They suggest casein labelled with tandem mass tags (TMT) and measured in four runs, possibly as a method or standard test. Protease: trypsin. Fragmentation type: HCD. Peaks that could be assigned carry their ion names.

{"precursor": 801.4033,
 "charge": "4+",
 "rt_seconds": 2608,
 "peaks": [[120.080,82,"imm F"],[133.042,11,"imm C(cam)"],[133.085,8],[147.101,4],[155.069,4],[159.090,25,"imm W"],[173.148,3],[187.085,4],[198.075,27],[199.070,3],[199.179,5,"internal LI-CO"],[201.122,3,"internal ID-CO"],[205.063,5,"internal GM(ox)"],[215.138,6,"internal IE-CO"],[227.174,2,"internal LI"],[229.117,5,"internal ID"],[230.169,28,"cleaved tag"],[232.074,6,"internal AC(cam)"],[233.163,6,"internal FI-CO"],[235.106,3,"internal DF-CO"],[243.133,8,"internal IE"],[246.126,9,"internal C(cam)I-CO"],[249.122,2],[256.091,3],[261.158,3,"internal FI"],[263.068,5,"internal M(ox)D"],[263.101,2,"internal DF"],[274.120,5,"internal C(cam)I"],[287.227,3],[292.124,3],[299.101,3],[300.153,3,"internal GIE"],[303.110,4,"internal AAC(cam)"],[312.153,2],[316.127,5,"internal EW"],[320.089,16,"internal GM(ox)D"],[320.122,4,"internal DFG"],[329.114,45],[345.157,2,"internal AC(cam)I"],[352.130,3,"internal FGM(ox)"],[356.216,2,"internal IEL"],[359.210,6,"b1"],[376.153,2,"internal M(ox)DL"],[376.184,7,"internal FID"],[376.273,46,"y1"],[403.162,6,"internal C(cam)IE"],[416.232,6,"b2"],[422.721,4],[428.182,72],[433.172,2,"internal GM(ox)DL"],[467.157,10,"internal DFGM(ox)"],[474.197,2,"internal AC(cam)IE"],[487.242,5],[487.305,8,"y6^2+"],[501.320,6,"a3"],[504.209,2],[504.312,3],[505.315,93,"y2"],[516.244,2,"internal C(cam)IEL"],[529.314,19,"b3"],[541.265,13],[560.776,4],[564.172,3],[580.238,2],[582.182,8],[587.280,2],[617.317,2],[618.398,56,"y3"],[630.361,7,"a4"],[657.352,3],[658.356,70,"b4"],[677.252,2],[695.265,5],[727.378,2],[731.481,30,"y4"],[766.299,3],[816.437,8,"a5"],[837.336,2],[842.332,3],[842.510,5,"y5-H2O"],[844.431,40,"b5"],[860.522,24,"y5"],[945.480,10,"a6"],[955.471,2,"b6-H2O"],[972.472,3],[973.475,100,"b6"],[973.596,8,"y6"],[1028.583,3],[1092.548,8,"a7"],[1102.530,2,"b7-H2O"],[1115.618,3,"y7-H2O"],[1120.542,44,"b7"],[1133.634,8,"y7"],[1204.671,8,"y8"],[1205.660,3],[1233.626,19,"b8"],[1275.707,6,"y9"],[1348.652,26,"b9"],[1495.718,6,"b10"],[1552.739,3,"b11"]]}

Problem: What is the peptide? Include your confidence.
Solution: {"(tmt)-EGIEWEFIDFGM(ox)DLAAC(cam)IELIEK(tmt)": 0.99}

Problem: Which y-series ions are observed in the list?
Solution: y1, y2, y3, y4, y5, y6, y7, y8 and y9.

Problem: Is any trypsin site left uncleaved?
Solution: Zero.

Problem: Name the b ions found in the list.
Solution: b1, b2, b3, b4, b5, b6, b7, b8, b9, b10 and b11.

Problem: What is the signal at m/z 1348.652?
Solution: The peak at m/z 1348.652 is assigned to b9, which represents the first 9 residues (EGIEWEFID), charge 1+.